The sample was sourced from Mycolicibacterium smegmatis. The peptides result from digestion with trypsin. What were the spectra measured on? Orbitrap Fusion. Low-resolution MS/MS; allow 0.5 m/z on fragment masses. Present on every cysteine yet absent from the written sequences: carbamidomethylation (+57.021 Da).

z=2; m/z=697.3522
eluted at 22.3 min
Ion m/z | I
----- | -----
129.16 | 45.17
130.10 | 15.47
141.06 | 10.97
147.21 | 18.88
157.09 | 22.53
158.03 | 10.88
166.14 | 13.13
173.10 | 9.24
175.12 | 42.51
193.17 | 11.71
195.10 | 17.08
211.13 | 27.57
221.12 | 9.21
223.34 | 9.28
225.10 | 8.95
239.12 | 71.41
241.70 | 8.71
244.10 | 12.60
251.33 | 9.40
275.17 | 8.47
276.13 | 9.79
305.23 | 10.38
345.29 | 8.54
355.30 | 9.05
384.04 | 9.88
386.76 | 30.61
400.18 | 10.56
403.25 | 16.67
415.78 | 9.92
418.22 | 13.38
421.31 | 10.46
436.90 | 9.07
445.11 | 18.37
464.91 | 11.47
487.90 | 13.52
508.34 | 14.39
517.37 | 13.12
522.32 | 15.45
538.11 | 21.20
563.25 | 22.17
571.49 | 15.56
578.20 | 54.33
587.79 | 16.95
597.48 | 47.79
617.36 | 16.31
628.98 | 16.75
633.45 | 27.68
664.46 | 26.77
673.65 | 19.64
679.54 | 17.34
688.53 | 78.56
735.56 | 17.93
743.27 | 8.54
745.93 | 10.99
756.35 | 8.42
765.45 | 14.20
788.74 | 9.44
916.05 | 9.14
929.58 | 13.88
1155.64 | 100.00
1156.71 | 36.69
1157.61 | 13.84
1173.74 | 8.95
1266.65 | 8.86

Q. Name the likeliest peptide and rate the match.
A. HTPEGHAFVATAR
P(correct): 0.99
Lower-ranked matches: n/a

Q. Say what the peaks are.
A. y1-H2O 157.09; y1 175.12; a2 211.13; b2-H2O 221.12; b2 239.12; y4 418.22; y8++ 436.90; y5 517.37; b5 522.32; y11++ 578.20; y12++ 628.98; y6 664.46; precursor-H2O++ 688.53; y7 735.56; y9 929.58; y11 1155.64; y11 13C 1156.71

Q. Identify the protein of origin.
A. Enoyl-CoA hydratase EchA4 (echA4, I7FG23), residues 275 to 287.